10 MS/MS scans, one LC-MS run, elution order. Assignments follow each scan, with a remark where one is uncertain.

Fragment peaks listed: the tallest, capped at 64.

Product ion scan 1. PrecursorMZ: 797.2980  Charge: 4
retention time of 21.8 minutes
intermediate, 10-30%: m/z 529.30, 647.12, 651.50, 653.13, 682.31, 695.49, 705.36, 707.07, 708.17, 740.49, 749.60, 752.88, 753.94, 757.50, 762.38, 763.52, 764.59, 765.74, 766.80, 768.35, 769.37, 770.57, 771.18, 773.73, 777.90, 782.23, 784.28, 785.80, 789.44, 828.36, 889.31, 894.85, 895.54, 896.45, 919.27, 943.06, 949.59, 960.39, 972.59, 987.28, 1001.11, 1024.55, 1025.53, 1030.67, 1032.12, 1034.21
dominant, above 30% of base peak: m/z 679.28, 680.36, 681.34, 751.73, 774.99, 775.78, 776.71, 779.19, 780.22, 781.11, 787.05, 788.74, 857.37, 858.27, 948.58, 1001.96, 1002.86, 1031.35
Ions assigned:
679.28 → y5
857.37 → y20+++
705.36 → b6
1030.67 → b17++ or y24+++
680.36 → y5 isotope
Candidate: PSC[+57.0215]C[+57.0215]ISSC[+57.0215]C[+57.0215]RPSC[+57.0215]C[+57.0215]ISSC[+57.0215]C[+57.0215]KPSC[+57.0215]C[+57.0215]R 35%

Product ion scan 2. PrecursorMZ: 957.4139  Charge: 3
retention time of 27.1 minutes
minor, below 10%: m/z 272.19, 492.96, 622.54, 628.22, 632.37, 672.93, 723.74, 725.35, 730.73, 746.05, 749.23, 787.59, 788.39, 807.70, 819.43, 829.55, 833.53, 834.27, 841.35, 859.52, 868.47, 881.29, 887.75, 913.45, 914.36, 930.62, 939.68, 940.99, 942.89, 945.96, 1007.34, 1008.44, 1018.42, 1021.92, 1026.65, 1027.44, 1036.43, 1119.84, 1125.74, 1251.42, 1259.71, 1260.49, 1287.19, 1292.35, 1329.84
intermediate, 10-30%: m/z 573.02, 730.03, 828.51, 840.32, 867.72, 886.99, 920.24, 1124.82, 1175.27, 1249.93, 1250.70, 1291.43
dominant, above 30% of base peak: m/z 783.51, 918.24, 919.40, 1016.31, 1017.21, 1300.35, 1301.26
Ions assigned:
272.19 → y2 +PR
632.37 → y5 +TC[+57.0215]V
828.51 → y7 +PV
492.96 → y8++ +R
622.54 → y10++ +VC[+57.0215]
672.93 → y11++ +T
723.74 → y12++ +T
787.59 → y13++ +Q
867.72 → y14++ +C[+57.0215]
918.24 → y15++ +T
1016.31 → y17++ +PV
730.03 → y18+++ +R
783.51 → y19+++ +C[+57.0215]
1249.93 → y20++ +C[+47.9847]
1329.84 → y21++ +C[+57.0215]
886.99 → y21+++
840.32 → b6
1036.43 → b8 +PV
1021.92 → b16++
1300.35 → b21++
573.02 → y9++ or y14-H2O+++
919.40 → y22+++ or b7-H2O
1291.43 → b21-H2O++ or b21-NH3++
829.55 → y7 isotope
841.35 → b6 isotope
Candidate: DPC[+57.0215]C[+47.9847]C[+57.0215]RPVTC[+57.0215]QTTVC[+57.0215]RPVTC[+57.0215]VPR 85%
Molecular formula: C111H188N38O39S6
Precursor mass error: -0.7 ppm
Share of listed intensity explained: 60%
Bond coverage: 15 of 22

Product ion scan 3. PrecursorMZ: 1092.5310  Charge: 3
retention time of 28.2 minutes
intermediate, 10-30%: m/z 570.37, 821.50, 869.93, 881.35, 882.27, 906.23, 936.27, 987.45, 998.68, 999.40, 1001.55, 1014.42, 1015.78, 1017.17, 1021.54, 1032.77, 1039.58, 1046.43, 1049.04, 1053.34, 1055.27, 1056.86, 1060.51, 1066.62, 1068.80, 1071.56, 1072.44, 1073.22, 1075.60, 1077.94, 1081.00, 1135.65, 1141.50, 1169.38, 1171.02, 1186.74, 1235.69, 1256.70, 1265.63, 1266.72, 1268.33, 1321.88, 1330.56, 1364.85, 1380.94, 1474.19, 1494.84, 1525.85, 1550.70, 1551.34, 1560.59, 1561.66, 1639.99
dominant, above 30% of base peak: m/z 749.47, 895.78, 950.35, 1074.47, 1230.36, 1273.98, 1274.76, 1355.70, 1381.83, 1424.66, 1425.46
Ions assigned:
749.47 → y7
1265.63 → y11
1364.85 → y12 +V
895.78 → y17++
1230.36 → y23++
1273.98 → y24++ +S
1330.56 → y25++ +I
1424.66 → y27++ +ST
950.35 → y27+++
1474.19 → y28++ +V
906.23 → b18++
1494.84 → b29++
1551.34 → b30++ +L
1266.72 → y11 isotope
Candidate: ITNVSTISSNN[+0.9840]GC[+57.0215]HPGGLTVNNC[+57.0215]QPAGHVLR 70%; alternatively ITNVSTISSN[+0.9840]NGC[+57.0215]HPGGLTVNNC[+57.0215]QPAGHVLR 10%

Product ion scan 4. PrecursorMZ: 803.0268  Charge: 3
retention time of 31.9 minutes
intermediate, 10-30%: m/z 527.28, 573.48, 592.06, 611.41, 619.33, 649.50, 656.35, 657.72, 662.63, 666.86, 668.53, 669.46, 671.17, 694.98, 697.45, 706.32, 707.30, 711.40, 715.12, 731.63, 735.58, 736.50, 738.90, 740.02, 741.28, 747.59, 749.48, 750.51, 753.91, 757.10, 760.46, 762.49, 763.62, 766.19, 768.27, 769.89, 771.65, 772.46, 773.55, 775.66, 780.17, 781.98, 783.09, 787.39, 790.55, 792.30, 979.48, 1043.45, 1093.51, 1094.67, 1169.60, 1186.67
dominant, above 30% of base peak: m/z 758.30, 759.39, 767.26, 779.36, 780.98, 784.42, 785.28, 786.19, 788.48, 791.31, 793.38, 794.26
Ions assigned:
619.33 → y5
779.36 → y6 +C[+57.0215]
979.48 → y8 +SL
1093.51 → y9 +N
611.41 → y10++ +Q
1186.67 → b10
715.12 → b12++ +QN
758.30 → b13++ +S
780.17 → y6 isotope
1094.67 → y9 isotope
Candidate: QAQHTLKDC[+47.9847]LQNSLC[+57.0215]EAEDR 35%

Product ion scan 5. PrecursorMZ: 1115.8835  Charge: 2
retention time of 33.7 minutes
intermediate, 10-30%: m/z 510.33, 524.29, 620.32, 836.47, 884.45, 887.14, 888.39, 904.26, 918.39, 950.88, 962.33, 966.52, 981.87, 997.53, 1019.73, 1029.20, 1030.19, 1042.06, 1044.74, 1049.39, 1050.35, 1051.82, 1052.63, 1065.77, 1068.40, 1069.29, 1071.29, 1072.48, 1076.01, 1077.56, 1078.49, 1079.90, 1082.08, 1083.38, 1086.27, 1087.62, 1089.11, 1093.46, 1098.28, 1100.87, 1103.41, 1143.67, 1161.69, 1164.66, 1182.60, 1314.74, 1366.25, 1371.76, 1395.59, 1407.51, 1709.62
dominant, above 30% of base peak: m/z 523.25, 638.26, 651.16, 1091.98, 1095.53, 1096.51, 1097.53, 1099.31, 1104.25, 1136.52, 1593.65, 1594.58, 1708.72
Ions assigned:
523.25 → y4
651.16 → y5 +Q
962.33 → y7 +C[+47.9847]C[+57.0215]
1049.39 → y8 +S
1136.52 → y9 +S
1395.59 → y11 +C[+57.0215]V
1593.65 → y13 +PT
510.33 → b4
638.26 → b5 +Q
836.47 → b7 +PT
1095.53 → b9 +C[+57.0215]V
1182.60 → b10 +S
1708.72 → b14
620.32 → b5-H2O
1077.56 → b9-H2O
1078.49 → b9-NH3
1164.66 → b10-H2O
524.29 → y4 isotope
1096.51 → b9 isotope
1594.58 → y13 isotope
1709.62 → b14 isotope
Candidate: TTC[+57.0215]FQPTC[+57.0215]VSSC[+47.9847]C[+57.0215]QPSC[+57.0215]C[+57.0215] 40%

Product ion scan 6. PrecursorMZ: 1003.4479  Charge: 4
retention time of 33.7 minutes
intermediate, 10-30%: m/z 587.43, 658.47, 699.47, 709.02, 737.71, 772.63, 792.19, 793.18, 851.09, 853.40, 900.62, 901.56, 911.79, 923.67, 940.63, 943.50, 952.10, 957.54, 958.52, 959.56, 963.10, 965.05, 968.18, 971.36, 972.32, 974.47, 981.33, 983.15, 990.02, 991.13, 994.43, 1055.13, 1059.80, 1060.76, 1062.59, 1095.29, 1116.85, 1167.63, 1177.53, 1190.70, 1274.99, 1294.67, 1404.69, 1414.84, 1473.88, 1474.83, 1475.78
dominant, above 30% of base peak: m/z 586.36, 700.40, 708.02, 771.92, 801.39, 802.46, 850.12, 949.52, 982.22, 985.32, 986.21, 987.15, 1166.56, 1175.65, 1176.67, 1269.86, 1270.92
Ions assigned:
586.36 → y5
700.40 → y6 +N
801.39 → y7 +T
900.62 → y8 +V
1414.84 → y13
708.02 → y13++
771.92 → y14++ +K
1055.13 → y19++
1269.86 → y23++
1062.59 → b9
1175.65 → b10 +L
1473.88 → b13 +PSN
952.10 → b17++
1059.80 → b19++ +TN
1095.29 → b20++ +A
737.71 → b13++ or y20+++
587.43 → y5 isotope
1176.67 → b10 isotope
1474.83 → b13 isotope
Candidate: SLLESEDC[+57.0215]KLPSNPC[+57.0215]ATTNAC[+47.9847]EKPIGSC[+57.0215]VTNPC[+57.0215]GPR 40%

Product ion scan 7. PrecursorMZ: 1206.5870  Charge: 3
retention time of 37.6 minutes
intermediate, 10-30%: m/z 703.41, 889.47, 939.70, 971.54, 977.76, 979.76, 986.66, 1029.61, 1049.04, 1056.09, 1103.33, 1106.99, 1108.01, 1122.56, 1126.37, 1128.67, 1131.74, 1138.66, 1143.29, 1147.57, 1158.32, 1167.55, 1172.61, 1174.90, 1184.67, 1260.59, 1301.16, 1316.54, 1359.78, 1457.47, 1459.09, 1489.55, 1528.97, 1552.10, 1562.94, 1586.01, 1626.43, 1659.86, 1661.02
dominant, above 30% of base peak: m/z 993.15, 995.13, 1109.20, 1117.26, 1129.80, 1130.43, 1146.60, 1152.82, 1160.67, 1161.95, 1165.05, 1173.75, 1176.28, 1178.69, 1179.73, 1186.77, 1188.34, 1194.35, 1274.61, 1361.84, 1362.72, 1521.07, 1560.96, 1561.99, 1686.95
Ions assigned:
703.41 → y7
889.47 → y9 +GE
1274.61 → y12 +EQQ
1361.84 → y13 +S
1560.96 → y15 +AQ
1659.86 → y16 +V
1130.43 → y22++
1359.78 → b12
1029.61 → b19++
1172.61 → b22++ +AQS
1301.16 → b24++ +EQ
1586.01 → b30++
1686.95 → b32++ +SD
1128.67 → y11-NH3
939.70 → b9-NH3
1362.72 → y13 isotope
1561.99 → y15 isotope
1661.02 → y16 isotope
Candidate: LTAEVENAKC[+57.0215]QN[+0.9840]SKLEAAVAQSEQQGEAALSDAR 30%; alternatively LTAEVENAKC[+57.0215]Q[+0.9840]NSKLEAAVAQSEQQGEAALSDAR 20%; alternatively LTAEVEN[+0.9840]AKC[+57.0215]QNSKLEAAVAQSEQQGEAALSDAR 20%

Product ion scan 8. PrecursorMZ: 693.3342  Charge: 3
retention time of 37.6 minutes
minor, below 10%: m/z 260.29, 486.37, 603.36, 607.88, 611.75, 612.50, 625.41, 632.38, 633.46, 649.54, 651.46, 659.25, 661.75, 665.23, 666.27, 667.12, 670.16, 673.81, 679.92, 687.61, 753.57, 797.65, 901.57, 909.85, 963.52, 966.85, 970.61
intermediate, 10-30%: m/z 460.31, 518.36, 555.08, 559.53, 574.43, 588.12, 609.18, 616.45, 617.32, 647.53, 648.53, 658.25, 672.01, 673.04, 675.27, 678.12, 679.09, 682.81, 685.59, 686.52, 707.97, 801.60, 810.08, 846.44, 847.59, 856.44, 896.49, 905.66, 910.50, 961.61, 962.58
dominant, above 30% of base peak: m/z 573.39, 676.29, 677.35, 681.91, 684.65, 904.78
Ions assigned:
260.29 → y2 +IK
460.31 → y4 +AE
573.39 → y5 +I
686.52 → y6 +I
846.44 → y7 +C[+57.0215]
961.61 → y8 +D
555.08 → y9++ +M[+15.9949]
611.75 → y10++ +N
904.78 → y15++
856.44 → b7
753.57 → b12++
810.08 → b13++ +I
909.85 → b15++ +AE
574.43 → y5 isotope
Candidate: [+42.0106]-LDNSRDLNM[+15.9949]DC[+57.0215]IIAEIK 80%

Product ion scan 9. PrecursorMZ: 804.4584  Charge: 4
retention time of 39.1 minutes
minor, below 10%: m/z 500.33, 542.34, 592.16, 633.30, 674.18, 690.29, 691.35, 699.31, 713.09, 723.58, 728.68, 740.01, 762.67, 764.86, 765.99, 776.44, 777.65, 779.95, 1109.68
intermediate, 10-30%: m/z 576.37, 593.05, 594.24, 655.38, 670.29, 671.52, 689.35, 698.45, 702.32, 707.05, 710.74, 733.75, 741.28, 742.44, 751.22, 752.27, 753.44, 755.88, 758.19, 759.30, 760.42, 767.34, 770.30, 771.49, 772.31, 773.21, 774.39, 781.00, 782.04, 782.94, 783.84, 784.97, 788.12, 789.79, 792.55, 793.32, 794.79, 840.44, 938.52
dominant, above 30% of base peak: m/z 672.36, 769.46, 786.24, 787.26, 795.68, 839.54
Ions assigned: -
Candidate: no confident match

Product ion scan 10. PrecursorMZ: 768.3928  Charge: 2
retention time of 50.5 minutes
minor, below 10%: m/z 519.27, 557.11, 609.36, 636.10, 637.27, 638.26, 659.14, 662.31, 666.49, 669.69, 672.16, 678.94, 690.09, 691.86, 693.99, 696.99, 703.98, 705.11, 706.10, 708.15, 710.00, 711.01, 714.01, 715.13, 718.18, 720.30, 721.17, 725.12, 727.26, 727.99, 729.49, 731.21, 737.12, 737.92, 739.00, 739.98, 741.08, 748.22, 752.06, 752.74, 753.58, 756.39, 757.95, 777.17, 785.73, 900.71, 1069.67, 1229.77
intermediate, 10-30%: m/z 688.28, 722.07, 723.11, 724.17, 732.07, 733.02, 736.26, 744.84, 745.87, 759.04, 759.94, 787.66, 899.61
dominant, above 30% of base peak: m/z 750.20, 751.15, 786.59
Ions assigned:
519.27 → y4
729.49 → y6 +PL
786.59 → y7 +G
899.61 → y8 +I
1069.67 → y10 +GL
637.27 → b6
750.20 → b7 +I
1229.77 → b12
609.36 → a6
638.26 → b6 isotope
751.15 → b7 isotope
787.66 → y7 isotope
900.71 → y8 isotope
Candidate: DIC[+47.9847]SGLIGPLLVC[+57.0215]K 85%
Molecular formula: C65H114N16O22S2
Precursor mass error: -1.6 ppm
Share of listed intensity explained: 44%
Bond coverage: 6 of 13

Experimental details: Biological source: Homo sapiens. HEK293T nuclear extracts, Strep-Tactin pull-down of Strep-tagII-ATAD5, desthiobiotin elution, SDS-PAGE, in-gel trypsin digestion; EASY-nLC 1200 with PepMap C18 column, Orbitrap Fusion Lumos MS/MS. Conditions of this sample: strain: HEK293T; material: nuclear extract; extract: Strep-Tactin pull-down. The protease used was trypsin. Instrument = Orbitrap Fusion Lumos; fragmentation = CID. The fragment scans are low resolution (about ±0.5 m/z).